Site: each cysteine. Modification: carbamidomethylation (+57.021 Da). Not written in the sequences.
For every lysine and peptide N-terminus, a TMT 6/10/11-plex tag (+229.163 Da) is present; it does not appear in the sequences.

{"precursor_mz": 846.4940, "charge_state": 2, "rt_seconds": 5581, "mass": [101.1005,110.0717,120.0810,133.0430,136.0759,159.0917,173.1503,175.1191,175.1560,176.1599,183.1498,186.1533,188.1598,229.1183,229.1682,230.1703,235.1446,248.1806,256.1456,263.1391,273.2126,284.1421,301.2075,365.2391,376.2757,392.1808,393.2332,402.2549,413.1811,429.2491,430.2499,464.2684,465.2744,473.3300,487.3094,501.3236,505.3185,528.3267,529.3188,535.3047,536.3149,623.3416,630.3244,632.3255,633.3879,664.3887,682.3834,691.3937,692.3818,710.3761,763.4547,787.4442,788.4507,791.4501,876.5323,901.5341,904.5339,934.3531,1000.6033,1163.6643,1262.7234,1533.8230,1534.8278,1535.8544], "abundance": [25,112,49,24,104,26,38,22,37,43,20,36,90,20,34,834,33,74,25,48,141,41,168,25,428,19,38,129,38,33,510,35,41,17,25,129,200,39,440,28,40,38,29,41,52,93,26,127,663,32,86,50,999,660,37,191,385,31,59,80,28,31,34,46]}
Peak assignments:
y1 +K 376.2757
y2 +E 505.3185
y3 +W 691.3937
y4 +P 788.4507
y5 +I 901.5341
y6 +V 1000.6033
y7 +Y 1163.6643
y8 +V 1262.7234
b1 +A 301.2075
b2 +E 430.2499
b3 +V 529.3188
b4 +Y 692.3818
b5 +V 791.4501
b6 +I 904.5339
y2-H2O 487.3094
a1 273.2126
a2 402.2549
a3 501.3236
a4 664.3887
a5 763.4547
internal EV 229.1183
internal VY-CO 235.1446
internal VY 263.1391
internal EVY 392.1808
internal PWE 413.1811
imm. Y 136.0759
imm. W 159.0917
whole tag 230.1703
Putative peptide: AEVYVIPWEK
Confidence: 99%
Lower-ranked matches: none found
PTMs: only the fixed ones
Chemical formula: C76[13C]8H128N14[15N]2O20
Explained intensity: 83%
Bond coverage: 9 of 9
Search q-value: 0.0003
Organism: Felis catus
Observed mass: 1690.973 Da

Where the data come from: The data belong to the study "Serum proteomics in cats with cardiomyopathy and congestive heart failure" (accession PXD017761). Source species: Felis catus. Conditions of this sample: material: serum. Protease used: trypsin. The experiment used Q Exactive as its mass spectrometer.